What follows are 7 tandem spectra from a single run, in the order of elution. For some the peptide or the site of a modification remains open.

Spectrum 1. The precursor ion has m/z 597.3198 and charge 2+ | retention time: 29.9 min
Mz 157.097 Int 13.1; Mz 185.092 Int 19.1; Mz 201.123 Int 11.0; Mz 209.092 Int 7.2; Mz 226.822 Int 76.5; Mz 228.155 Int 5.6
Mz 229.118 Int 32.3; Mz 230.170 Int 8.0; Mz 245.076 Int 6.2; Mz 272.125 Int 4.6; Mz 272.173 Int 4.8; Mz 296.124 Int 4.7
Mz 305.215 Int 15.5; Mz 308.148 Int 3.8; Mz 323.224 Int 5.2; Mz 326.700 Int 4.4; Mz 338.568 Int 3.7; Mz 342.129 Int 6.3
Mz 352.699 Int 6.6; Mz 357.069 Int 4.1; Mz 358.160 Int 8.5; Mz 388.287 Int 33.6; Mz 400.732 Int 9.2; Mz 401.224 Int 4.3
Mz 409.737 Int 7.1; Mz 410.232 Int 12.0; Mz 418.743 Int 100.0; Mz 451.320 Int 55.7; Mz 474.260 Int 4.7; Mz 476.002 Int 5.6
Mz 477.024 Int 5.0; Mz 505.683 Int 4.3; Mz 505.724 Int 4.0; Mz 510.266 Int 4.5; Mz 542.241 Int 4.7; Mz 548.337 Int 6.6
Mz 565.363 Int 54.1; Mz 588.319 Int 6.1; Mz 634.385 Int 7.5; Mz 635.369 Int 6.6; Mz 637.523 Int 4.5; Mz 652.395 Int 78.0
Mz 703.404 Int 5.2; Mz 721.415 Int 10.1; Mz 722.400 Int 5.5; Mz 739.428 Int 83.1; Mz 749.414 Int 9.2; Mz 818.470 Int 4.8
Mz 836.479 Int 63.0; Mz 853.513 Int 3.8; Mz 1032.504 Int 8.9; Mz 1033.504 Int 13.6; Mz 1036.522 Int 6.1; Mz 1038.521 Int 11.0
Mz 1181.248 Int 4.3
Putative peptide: LDEPSSNK(+304.21)
Confidence: 99%
PTMs: a TMTpro tag on K8
Bond coverage: 6 of 7
Peak assignments:
Mz 157.097 Int 13.1 PS-28 internal; Mz 185.092 Int 19.1 PS internal; Mz 201.123 Int 11.0 a2; Mz 209.092 Int 7.2 none; Mz 226.822 Int 76.5 none; Mz 228.155 Int 5.6 none
Mz 229.118 Int 32.3 b2; Mz 230.170 Int 8.0 none; Mz 245.076 Int 6.2 DE internal; Mz 272.125 Int 4.6 PSS internal; Mz 272.173 Int 4.8 none; Mz 296.124 Int 4.7 none
Mz 305.215 Int 15.5 intact tag; Mz 308.148 Int 3.8 none; Mz 323.224 Int 5.2 none; Mz 326.700 Int 4.4 none; Mz 338.568 Int 3.7 none; Mz 342.129 Int 6.3 DEP internal
Mz 352.699 Int 6.6 none; Mz 357.069 Int 4.1 none; Mz 358.160 Int 8.5 b3; Mz 388.287 Int 33.6 none; Mz 400.732 Int 9.2 none; Mz 401.224 Int 4.3 none
Mz 409.737 Int 7.1 y5-18^2; Mz 410.232 Int 12.0 y5-17^2; Mz 418.743 Int 100.0 y5^2; Mz 451.320 Int 55.7 y1; Mz 474.260 Int 4.7 y6-18^2; Mz 476.002 Int 5.6 none
Mz 477.024 Int 5.0 none; Mz 505.683 Int 4.3 none; Mz 505.724 Int 4.0 none; Mz 510.266 Int 4.5 none; Mz 542.241 Int 4.7 b5; Mz 548.337 Int 6.6 y2-17
Mz 565.363 Int 54.1 y2; Mz 588.319 Int 6.1 prec-18^2; Mz 634.385 Int 7.5 y3-18; Mz 635.369 Int 6.6 y3-17; Mz 637.523 Int 4.5 none; Mz 652.395 Int 78.0 y3
Mz 703.404 Int 5.2 none; Mz 721.415 Int 10.1 y4-18; Mz 722.400 Int 5.5 y4-17; Mz 739.428 Int 83.1 y4; Mz 749.414 Int 9.2 none; Mz 818.470 Int 4.8 y5-18
Mz 836.479 Int 63.0 y5; Mz 853.513 Int 3.8 none; Mz 1032.504 Int 8.9 none; Mz 1033.504 Int 13.6 none; Mz 1036.522 Int 6.1 none; Mz 1038.521 Int 11.0 none
Mz 1181.248 Int 4.3 none

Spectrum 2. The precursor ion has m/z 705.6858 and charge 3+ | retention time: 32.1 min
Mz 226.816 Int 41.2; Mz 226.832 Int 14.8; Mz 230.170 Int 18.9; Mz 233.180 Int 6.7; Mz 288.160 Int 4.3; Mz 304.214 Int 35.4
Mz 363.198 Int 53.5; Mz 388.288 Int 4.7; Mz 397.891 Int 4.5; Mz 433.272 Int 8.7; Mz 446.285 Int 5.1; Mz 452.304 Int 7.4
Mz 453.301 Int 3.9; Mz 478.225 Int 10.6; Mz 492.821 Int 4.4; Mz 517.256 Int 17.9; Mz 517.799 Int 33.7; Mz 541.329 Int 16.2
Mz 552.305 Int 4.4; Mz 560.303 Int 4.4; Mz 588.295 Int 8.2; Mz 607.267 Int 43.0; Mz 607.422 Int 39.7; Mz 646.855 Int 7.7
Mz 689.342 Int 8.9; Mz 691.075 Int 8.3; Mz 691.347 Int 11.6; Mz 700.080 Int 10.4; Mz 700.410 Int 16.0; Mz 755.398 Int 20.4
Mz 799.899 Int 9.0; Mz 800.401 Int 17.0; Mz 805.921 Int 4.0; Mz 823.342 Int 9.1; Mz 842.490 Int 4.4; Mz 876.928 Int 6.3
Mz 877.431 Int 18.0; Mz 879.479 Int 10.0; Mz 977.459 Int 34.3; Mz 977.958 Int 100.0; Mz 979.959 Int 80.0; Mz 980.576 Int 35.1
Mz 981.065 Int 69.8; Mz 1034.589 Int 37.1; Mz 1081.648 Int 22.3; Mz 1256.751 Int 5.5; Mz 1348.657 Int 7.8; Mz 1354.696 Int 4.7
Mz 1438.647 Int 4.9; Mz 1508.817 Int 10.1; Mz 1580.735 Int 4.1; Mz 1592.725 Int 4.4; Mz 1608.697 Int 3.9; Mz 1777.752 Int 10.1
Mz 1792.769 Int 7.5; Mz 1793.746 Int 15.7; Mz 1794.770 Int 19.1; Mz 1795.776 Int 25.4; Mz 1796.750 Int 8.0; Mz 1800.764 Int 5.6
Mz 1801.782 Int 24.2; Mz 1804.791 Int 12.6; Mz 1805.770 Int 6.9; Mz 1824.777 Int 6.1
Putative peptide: (+304.21)-D(-18.01)DATGNK(+304.21)TDEDSTR
Confidence: 45%
Other candidates: (+304.21)-DD(-18.01)ATGNK(+304.21)TDEDSTR (prob. 45%)
Protein: Major outer membrane protein (Bd0427, Q6MQN4)
Peak assignments, assuming the first:
Mz 226.816 Int 41.2 none; Mz 226.832 Int 14.8 none; Mz 230.170 Int 18.9 none; Mz 233.180 Int 6.7 none; Mz 288.160 Int 4.3 none; Mz 304.214 Int 35.4 none
Mz 363.198 Int 53.5 y3; Mz 388.288 Int 4.7 none; Mz 397.891 Int 4.5 none; Mz 433.272 Int 8.7 none; Mz 446.285 Int 5.1 none; Mz 452.304 Int 7.4 none
Mz 453.301 Int 3.9 none; Mz 478.225 Int 10.6 y4; Mz 492.821 Int 4.4 none; Mz 517.256 Int 17.9 b2; Mz 517.799 Int 33.7 none; Mz 541.329 Int 16.2 none
Mz 552.305 Int 4.4 none; Mz 560.303 Int 4.4 a3; Mz 588.295 Int 8.2 b3; Mz 607.267 Int 43.0 y5; Mz 607.422 Int 39.7 none; Mz 646.855 Int 7.7 b7^2
Mz 689.342 Int 8.9 b4; Mz 691.075 Int 8.3 none; Mz 691.347 Int 11.6 none; Mz 700.080 Int 10.4 none; Mz 700.410 Int 16.0 none; Mz 755.398 Int 20.4 none
Mz 799.899 Int 9.0 y12^2; Mz 800.401 Int 17.0 y12^2+i; Mz 805.921 Int 4.0 none; Mz 823.342 Int 9.1 y7; Mz 842.490 Int 4.4 none; Mz 876.928 Int 6.3 b11^2
Mz 877.431 Int 18.0 none; Mz 879.479 Int 10.0 none; Mz 977.459 Int 34.3 none; Mz 977.958 Int 100.0 none; Mz 979.959 Int 80.0 none; Mz 980.576 Int 35.1 none
Mz 981.065 Int 69.8 none; Mz 1034.589 Int 37.1 none; Mz 1081.648 Int 22.3 none; Mz 1256.751 Int 5.5 none; Mz 1348.657 Int 7.8 none; Mz 1354.696 Int 4.7 none
Mz 1438.647 Int 4.9 none; Mz 1508.817 Int 10.1 none; Mz 1580.735 Int 4.1 none; Mz 1592.725 Int 4.4 none; Mz 1608.697 Int 3.9 none; Mz 1777.752 Int 10.1 none
Mz 1792.769 Int 7.5 none; Mz 1793.746 Int 15.7 none; Mz 1794.770 Int 19.1 none; Mz 1795.776 Int 25.4 none; Mz 1796.750 Int 8.0 none; Mz 1800.764 Int 5.6 none
Mz 1801.782 Int 24.2 none; Mz 1804.791 Int 12.6 none; Mz 1805.770 Int 6.9 none; Mz 1824.777 Int 6.1 none

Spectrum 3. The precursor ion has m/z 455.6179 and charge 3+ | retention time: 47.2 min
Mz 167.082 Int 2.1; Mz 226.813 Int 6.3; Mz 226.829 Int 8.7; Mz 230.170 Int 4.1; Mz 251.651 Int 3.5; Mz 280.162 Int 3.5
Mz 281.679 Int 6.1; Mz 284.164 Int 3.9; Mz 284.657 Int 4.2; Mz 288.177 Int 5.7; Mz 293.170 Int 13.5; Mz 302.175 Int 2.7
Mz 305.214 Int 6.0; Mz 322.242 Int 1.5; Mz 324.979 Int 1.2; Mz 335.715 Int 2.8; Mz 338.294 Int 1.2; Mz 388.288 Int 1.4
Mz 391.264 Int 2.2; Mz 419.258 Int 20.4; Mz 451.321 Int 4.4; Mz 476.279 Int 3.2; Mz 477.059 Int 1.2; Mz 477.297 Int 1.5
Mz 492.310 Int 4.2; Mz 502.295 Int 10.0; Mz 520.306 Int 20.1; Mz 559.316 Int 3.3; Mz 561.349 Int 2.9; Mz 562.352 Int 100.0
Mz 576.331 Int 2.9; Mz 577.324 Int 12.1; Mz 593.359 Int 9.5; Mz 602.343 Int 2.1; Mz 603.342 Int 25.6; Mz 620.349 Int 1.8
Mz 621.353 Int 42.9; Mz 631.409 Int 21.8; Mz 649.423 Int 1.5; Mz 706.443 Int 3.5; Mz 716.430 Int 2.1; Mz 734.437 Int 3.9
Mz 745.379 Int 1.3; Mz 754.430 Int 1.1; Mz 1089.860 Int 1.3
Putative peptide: not identified

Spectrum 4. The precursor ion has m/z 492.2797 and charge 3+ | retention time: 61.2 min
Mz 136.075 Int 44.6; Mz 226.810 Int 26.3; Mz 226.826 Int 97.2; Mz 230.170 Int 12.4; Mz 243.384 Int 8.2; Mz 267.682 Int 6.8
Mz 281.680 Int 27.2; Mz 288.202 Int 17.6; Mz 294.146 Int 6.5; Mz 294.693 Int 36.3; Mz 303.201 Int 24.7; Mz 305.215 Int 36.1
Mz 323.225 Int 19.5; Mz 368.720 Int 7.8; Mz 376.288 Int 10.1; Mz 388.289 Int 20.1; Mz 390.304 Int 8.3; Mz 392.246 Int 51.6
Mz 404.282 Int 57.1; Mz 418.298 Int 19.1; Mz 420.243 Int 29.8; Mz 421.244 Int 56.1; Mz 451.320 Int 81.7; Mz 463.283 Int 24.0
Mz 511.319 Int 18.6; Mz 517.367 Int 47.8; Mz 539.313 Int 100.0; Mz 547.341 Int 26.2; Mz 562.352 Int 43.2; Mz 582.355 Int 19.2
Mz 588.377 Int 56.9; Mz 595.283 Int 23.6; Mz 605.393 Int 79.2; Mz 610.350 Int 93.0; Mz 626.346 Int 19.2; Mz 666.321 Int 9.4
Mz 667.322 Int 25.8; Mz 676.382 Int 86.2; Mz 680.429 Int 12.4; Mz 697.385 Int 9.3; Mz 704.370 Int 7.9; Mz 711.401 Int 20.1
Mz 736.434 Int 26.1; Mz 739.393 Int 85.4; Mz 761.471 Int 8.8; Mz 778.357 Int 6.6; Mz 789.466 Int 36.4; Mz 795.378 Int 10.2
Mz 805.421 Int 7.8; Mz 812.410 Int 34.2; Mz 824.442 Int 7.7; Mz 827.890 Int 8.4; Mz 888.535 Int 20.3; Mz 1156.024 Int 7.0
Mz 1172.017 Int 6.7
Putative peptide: (+304.21)-SFAEMAT(-18.01)K(+304.21)
Confidence: 90%
PTMs: a TMTpro tag on the N-terminus, dehydration on T7 and a TMTpro tag on K8
Bond coverage: 7 of 7
Protein: Aminopeptidase (B9G79_06505, A0A1Z3N6X9)
Peak assignments:
Mz 136.075 Int 44.6 none; Mz 226.810 Int 26.3 none; Mz 226.826 Int 97.2 none; Mz 230.170 Int 12.4 none; Mz 243.384 Int 8.2 none; Mz 267.682 Int 6.8 y2^2
Mz 281.680 Int 27.2 none; Mz 288.202 Int 17.6 none; Mz 294.146 Int 6.5 none; Mz 294.693 Int 36.3 none; Mz 303.201 Int 24.7 y3^2; Mz 305.215 Int 36.1 intact tag
Mz 323.225 Int 19.5 none; Mz 368.720 Int 7.8 y4^2; Mz 376.288 Int 10.1 none; Mz 388.289 Int 20.1 none; Mz 390.304 Int 8.3 none; Mz 392.246 Int 51.6 b1
Mz 404.282 Int 57.1 none; Mz 418.298 Int 19.1 none; Mz 420.243 Int 29.8 none; Mz 421.244 Int 56.1 none; Mz 451.320 Int 81.7 y1; Mz 463.283 Int 24.0 none
Mz 511.319 Int 18.6 a2; Mz 517.367 Int 47.8 none; Mz 539.313 Int 100.0 b2; Mz 547.341 Int 26.2 none; Mz 562.352 Int 43.2 none; Mz 582.355 Int 19.2 a3
Mz 588.377 Int 56.9 none; Mz 595.283 Int 23.6 none; Mz 605.393 Int 79.2 y3; Mz 610.350 Int 93.0 b3; Mz 626.346 Int 19.2 none; Mz 666.321 Int 9.4 none
Mz 667.322 Int 25.8 none; Mz 676.382 Int 86.2 none; Mz 680.429 Int 12.4 none; Mz 697.385 Int 9.3 none; Mz 704.370 Int 7.9 none; Mz 711.401 Int 20.1 a4
Mz 736.434 Int 26.1 y4; Mz 739.393 Int 85.4 b4; Mz 761.471 Int 8.8 none; Mz 778.357 Int 6.6 none; Mz 789.466 Int 36.4 none; Mz 795.378 Int 10.2 none
Mz 805.421 Int 7.8 none; Mz 812.410 Int 34.2 none; Mz 824.442 Int 7.7 none; Mz 827.890 Int 8.4 none; Mz 888.535 Int 20.3 none; Mz 1156.024 Int 7.0 none
Mz 1172.017 Int 6.7 none

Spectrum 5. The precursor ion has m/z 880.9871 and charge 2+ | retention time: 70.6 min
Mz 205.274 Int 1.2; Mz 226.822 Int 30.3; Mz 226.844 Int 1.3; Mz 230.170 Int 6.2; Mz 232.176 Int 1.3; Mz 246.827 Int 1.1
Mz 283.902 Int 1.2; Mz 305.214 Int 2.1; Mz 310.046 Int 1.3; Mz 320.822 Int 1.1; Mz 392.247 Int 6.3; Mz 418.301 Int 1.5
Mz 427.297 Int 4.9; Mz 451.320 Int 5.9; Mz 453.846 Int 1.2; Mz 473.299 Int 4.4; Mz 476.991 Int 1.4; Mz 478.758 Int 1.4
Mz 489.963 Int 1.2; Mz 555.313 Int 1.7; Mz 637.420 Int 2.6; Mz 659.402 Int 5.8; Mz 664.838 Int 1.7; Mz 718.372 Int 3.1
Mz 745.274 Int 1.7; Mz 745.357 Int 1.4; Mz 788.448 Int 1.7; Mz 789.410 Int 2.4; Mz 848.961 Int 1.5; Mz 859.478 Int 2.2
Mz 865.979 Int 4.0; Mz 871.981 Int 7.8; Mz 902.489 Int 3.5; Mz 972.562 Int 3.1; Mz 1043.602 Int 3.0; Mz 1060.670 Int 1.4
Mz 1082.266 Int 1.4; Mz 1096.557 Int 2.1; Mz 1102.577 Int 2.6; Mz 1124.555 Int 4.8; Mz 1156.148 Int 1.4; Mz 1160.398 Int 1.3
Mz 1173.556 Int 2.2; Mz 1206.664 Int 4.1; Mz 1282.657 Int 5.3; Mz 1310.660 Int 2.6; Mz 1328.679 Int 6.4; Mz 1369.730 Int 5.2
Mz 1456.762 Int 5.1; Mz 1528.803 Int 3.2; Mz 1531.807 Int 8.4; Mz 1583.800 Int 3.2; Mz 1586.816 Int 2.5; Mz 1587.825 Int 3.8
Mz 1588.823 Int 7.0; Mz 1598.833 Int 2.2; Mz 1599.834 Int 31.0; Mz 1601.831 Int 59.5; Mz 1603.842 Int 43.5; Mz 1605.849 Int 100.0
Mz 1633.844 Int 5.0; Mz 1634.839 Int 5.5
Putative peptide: (+304.21)-SYYALAESVK(+304.21), carrying a sodium ion in place of a proton (+21.982 Da) at an undetermined site
Confidence: 40%
Peak assignments:
Mz 205.274 Int 1.2 none; Mz 226.822 Int 30.3 none; Mz 226.844 Int 1.3 none; Mz 230.170 Int 6.2 none; Mz 232.176 Int 1.3 none; Mz 246.827 Int 1.1 none
Mz 283.902 Int 1.2 none; Mz 305.214 Int 2.1 intact tag; Mz 310.046 Int 1.3 none; Mz 320.822 Int 1.1 none; Mz 392.247 Int 6.3 b1; Mz 418.301 Int 1.5 none
Mz 427.297 Int 4.9 none; Mz 451.320 Int 5.9 y1; Mz 453.846 Int 1.2 none; Mz 473.299 Int 4.4 none; Mz 476.991 Int 1.4 none; Mz 478.758 Int 1.4 none
Mz 489.963 Int 1.2 none; Mz 555.313 Int 1.7 b2; Mz 637.420 Int 2.6 y3; Mz 659.402 Int 5.8 none; Mz 664.838 Int 1.7 none; Mz 718.372 Int 3.1 b3
Mz 745.274 Int 1.7 none; Mz 745.357 Int 1.4 none; Mz 788.448 Int 1.7 y4; Mz 789.410 Int 2.4 b4; Mz 848.961 Int 1.5 none; Mz 859.478 Int 2.2 y5
Mz 865.979 Int 4.0 none; Mz 871.981 Int 7.8 prec-18^2; Mz 902.489 Int 3.5 b5; Mz 972.562 Int 3.1 y6; Mz 1043.602 Int 3.0 y7; Mz 1060.670 Int 1.4 none
Mz 1082.266 Int 1.4 none; Mz 1096.557 Int 2.1 a7; Mz 1102.577 Int 2.6 none; Mz 1124.555 Int 4.8 b7; Mz 1156.148 Int 1.4 none; Mz 1160.398 Int 1.3 none
Mz 1173.556 Int 2.2 none; Mz 1206.664 Int 4.1 y8; Mz 1282.657 Int 5.3 a9; Mz 1310.660 Int 2.6 b9; Mz 1328.679 Int 6.4 none; Mz 1369.730 Int 5.2 y9
Mz 1456.762 Int 5.1 none; Mz 1528.803 Int 3.2 none; Mz 1531.807 Int 8.4 none; Mz 1583.800 Int 3.2 none; Mz 1586.816 Int 2.5 none; Mz 1587.825 Int 3.8 none
Mz 1588.823 Int 7.0 none; Mz 1598.833 Int 2.2 none; Mz 1599.834 Int 31.0 none; Mz 1601.831 Int 59.5 none; Mz 1603.842 Int 43.5 none; Mz 1605.849 Int 100.0 none
Mz 1633.844 Int 5.0 none; Mz 1634.839 Int 5.5 none

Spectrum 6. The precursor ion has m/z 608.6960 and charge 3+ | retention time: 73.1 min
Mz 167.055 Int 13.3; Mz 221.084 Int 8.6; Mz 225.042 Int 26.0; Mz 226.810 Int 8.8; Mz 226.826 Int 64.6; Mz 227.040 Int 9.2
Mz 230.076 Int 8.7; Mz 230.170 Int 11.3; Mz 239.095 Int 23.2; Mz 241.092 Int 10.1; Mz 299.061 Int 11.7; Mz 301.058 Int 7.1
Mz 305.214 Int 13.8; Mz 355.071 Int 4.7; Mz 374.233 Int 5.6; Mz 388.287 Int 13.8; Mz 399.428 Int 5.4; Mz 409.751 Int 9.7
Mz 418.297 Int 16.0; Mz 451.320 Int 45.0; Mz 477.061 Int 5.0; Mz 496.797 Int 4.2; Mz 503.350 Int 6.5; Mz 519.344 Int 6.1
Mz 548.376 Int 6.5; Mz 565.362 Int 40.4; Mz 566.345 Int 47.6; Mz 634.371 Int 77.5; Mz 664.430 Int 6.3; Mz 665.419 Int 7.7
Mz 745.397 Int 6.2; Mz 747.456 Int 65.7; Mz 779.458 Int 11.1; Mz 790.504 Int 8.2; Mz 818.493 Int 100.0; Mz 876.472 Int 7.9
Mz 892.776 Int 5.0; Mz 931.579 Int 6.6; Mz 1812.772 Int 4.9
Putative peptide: (+304.21)-LTDLAINNVN(+0.98)K(+304.21)
Confidence: 35%
Other candidates: (+304.21)-LTDLALNNVN(+0.98)K(+304.21) (prob. 35%); (+304.21)-LTDLAINN(+0.98)VNK(+304.21) (prob. 30%)
Peak assignments, assuming the first:
Mz 167.055 Int 13.3 none; Mz 221.084 Int 8.6 none; Mz 225.042 Int 26.0 none; Mz 226.810 Int 8.8 none; Mz 226.826 Int 64.6 none; Mz 227.040 Int 9.2 none
Mz 230.076 Int 8.7 none; Mz 230.170 Int 11.3 none; Mz 239.095 Int 23.2 none; Mz 241.092 Int 10.1 none; Mz 299.061 Int 11.7 none; Mz 301.058 Int 7.1 none
Mz 305.214 Int 13.8 intact tag; Mz 355.071 Int 4.7 none; Mz 374.233 Int 5.6 none; Mz 388.287 Int 13.8 none; Mz 399.428 Int 5.4 none; Mz 409.751 Int 9.7 none
Mz 418.297 Int 16.0 b1; Mz 451.320 Int 45.0 y1; Mz 477.061 Int 5.0 none; Mz 496.797 Int 4.2 none; Mz 503.350 Int 6.5 none; Mz 519.344 Int 6.1 b2
Mz 548.376 Int 6.5 none; Mz 565.362 Int 40.4 none; Mz 566.345 Int 47.6 y2; Mz 634.371 Int 77.5 b3; Mz 664.430 Int 6.3 none; Mz 665.419 Int 7.7 y3
Mz 745.397 Int 6.2 none; Mz 747.456 Int 65.7 b4; Mz 779.458 Int 11.1 y4; Mz 790.504 Int 8.2 none; Mz 818.493 Int 100.0 b5; Mz 876.472 Int 7.9 y5-17
Mz 892.776 Int 5.0 none; Mz 931.579 Int 6.6 b6; Mz 1812.772 Int 4.9 none

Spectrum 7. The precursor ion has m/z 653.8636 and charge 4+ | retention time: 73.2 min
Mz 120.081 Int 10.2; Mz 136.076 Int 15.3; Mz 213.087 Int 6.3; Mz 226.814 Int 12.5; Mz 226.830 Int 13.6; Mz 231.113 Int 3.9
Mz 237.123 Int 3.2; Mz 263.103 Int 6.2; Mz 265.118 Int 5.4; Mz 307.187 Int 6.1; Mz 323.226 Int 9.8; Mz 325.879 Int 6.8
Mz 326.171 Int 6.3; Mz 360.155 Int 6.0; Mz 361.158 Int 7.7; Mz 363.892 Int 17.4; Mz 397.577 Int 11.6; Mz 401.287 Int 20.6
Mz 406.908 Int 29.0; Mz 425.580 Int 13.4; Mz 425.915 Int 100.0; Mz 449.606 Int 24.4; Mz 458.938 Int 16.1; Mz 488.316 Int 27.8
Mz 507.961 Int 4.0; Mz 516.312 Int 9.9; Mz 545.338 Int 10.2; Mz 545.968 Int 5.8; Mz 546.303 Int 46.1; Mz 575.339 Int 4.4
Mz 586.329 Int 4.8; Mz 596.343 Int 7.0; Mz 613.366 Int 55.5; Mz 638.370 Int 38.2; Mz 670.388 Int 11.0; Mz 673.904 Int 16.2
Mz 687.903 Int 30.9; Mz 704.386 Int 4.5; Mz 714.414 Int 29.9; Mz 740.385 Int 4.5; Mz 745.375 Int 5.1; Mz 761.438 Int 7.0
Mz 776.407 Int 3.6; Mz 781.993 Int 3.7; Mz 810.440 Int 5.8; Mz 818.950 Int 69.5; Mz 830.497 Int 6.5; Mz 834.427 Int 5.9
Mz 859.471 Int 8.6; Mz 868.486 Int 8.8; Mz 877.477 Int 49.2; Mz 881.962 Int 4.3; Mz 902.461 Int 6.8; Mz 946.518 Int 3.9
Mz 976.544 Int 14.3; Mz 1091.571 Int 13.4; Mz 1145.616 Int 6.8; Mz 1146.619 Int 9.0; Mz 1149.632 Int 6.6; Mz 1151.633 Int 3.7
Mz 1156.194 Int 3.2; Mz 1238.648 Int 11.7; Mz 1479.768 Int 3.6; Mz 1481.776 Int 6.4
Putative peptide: (+304.21)-K(+304.21)THNQ(+0.98)GVFDVYTPDILR
Confidence: 85%
Other candidates: (+304.21)-K(+304.21)THN(+0.98)QGVFDVYTPDILR (prob. 10%)
PTMs: a TMTpro tag on the N-terminus, a TMTpro tag on K1 and deamidation on Q5
Bond coverage: 12 of 16
Peak assignments, assuming the first:
Mz 120.081 Int 10.2 F immonium; Mz 136.076 Int 15.3 Y immonium; Mz 213.087 Int 6.3 PD internal; Mz 226.814 Int 12.5 none; Mz 226.830 Int 13.6 none; Mz 231.113 Int 3.9 none
Mz 237.123 Int 3.2 YT-28 internal; Mz 263.103 Int 6.2 FD internal; Mz 265.118 Int 5.4 YT internal; Mz 307.187 Int 6.1 y5^2; Mz 323.226 Int 9.8 none; Mz 325.879 Int 6.8 b3^3
Mz 326.171 Int 6.3 PDI internal; Mz 360.155 Int 6.0 none; Mz 361.158 Int 7.7 none; Mz 363.892 Int 17.4 b4^3; Mz 397.577 Int 11.6 none; Mz 401.287 Int 20.6 y3
Mz 406.908 Int 29.0 b5^3; Mz 425.580 Int 13.4 none; Mz 425.915 Int 100.0 b6^3; Mz 449.606 Int 24.4 none; Mz 458.938 Int 16.1 b7^3; Mz 488.316 Int 27.8 b3^2
Mz 507.961 Int 4.0 b8^3; Mz 516.312 Int 9.9 y4; Mz 545.338 Int 10.2 b4^2; Mz 545.968 Int 5.8 none; Mz 546.303 Int 46.1 b9^3; Mz 575.339 Int 4.4 none
Mz 586.329 Int 4.8 none; Mz 596.343 Int 7.0 y5-17; Mz 613.366 Int 55.5 y5; Mz 638.370 Int 38.2 b6^2; Mz 670.388 Int 11.0 none; Mz 673.904 Int 16.2 none
Mz 687.903 Int 30.9 b7^2; Mz 704.386 Int 4.5 none; Mz 714.414 Int 29.9 y6; Mz 740.385 Int 4.5 none; Mz 745.375 Int 5.1 none; Mz 761.438 Int 7.0 b8^2
Mz 776.407 Int 3.6 none; Mz 781.993 Int 3.7 none; Mz 810.440 Int 5.8 b9-17^2; Mz 818.950 Int 69.5 b9^2; Mz 830.497 Int 6.5 none; Mz 834.427 Int 5.9 none
Mz 859.471 Int 8.6 y7-18; Mz 868.486 Int 8.8 b10^2; Mz 877.477 Int 49.2 y7; Mz 881.962 Int 4.3 none; Mz 902.461 Int 6.8 none; Mz 946.518 Int 3.9 none
Mz 976.544 Int 14.3 y8; Mz 1091.571 Int 13.4 y9; Mz 1145.616 Int 6.8 none; Mz 1146.619 Int 9.0 none; Mz 1149.632 Int 6.6 none; Mz 1151.633 Int 3.7 none
Mz 1156.194 Int 3.2 none; Mz 1238.648 Int 11.7 y10; Mz 1479.768 Int 3.6 none; Mz 1481.776 Int 6.4 none

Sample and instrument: Digestion: trypsin. The peptides were measured on Orbitrap Fusion Lumos.